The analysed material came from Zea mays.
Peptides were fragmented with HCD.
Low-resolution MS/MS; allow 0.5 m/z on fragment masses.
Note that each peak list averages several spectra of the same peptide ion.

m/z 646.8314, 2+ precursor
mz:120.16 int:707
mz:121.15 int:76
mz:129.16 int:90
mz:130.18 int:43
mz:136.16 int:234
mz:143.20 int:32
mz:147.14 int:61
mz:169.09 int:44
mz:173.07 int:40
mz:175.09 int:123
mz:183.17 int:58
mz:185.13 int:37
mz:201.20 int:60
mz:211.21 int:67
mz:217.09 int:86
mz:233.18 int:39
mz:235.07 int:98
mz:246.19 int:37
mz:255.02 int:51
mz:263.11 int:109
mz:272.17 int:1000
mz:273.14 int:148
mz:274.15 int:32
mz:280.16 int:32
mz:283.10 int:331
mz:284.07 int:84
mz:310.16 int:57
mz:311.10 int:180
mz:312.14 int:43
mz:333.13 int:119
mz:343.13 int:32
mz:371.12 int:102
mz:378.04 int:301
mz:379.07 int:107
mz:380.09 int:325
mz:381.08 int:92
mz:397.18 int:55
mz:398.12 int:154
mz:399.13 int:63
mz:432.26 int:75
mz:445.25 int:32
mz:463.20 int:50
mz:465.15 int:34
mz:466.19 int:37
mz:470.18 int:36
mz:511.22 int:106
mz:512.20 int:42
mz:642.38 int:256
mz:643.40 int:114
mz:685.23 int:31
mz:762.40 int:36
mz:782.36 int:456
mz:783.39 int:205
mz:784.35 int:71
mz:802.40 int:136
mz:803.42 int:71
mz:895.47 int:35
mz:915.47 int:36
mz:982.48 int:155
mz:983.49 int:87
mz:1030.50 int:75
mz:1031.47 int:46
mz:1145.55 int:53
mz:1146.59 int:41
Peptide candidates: {"FDDLC(cam)PLVSVK": "99%"}
Molecular formula: C58H93N13O18S
Theoretical neutral mass: 1291.6482 Da
Matched intensity: 23%
Cleavages seen: 9 of 10
Fragment annotation: y1 147.14, a2 235.07, y2 246.19, b2 263.11, y3 333.13, b3 378.04, b3 13C 379.07, y4 432.26, a4 463.20, y6 642.38, y6 13C 643.40, y7 802.40, y7 13C 803.42, y8 915.47, y9 1030.50, y9 13C 1031.47, y10 1145.55